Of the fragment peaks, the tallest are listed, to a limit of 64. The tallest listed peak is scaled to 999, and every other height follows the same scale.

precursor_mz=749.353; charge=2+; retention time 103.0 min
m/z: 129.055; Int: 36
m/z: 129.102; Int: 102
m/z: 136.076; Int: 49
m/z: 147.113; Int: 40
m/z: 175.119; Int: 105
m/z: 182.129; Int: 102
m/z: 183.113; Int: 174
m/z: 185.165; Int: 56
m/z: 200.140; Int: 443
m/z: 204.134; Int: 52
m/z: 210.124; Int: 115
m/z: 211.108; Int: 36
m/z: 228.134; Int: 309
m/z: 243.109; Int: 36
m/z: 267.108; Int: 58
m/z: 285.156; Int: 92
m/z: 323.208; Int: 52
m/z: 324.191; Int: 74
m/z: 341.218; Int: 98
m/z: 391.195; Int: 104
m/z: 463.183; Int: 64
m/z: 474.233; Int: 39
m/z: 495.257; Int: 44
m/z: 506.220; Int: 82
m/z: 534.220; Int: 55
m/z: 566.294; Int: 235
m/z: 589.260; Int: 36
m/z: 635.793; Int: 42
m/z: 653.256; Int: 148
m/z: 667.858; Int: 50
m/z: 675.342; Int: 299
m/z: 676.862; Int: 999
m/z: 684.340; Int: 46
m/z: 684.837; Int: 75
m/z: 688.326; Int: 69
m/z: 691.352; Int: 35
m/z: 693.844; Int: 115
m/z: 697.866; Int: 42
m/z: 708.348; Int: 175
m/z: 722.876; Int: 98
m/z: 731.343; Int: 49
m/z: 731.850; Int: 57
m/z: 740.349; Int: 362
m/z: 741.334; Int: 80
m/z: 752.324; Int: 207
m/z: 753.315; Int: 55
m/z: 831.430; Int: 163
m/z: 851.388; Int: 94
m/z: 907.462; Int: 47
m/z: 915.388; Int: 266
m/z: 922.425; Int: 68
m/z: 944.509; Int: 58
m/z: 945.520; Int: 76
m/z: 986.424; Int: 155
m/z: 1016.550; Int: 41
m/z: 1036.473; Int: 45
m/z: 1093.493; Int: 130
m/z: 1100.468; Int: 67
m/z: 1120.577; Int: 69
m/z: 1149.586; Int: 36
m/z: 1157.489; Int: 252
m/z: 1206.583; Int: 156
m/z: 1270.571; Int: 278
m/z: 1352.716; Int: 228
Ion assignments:
y1 +R: 175.119
y3 +SE: 391.195
y4 +D: 506.220
y5 +M[Oxidation]: 653.256
y6 +V: 752.324
y7 +Y: 915.388
y8 +A: 986.424
y9 +N: 1100.468
y10 +G: 1157.489
y11 +L: 1270.571
y11++: 635.793
b2 +QV: 228.134
b3 +L: 341.218
y5-CH4SO: 589.260
y6-CH4SO: 688.326
y7-CH4SO: 851.388
y8-CH4SO: 922.425
y9-CH4SO: 1036.473
y10-CH4SO: 1093.493
y11-CH4SO: 1206.583
b2-H2O: 210.124
b2-NH3: 211.108
b3-H2O: 323.208
b3-NH3: 324.191
b5-NH3: 495.257
b6-NH3: 566.294
a2: 200.140
parent-H2O++: 740.349
internal GNA: 243.109
internal LGN: 285.156
immonium Y: 136.076
Matches: {"QVLGNAYVM[Oxidation]DSER": 0.99}
Modifications: oxidation on M9
Cleavages seen: 10 of 12
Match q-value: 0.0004

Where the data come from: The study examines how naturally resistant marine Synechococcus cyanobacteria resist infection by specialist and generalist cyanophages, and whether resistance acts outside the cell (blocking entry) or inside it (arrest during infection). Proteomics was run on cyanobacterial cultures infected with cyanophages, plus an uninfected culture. Experimental condition: organism: Synechococcus; treatment: cyanophage infection. Digestion was done with trypsin. MS instrument: Q Exactive | fragmentation: HCD.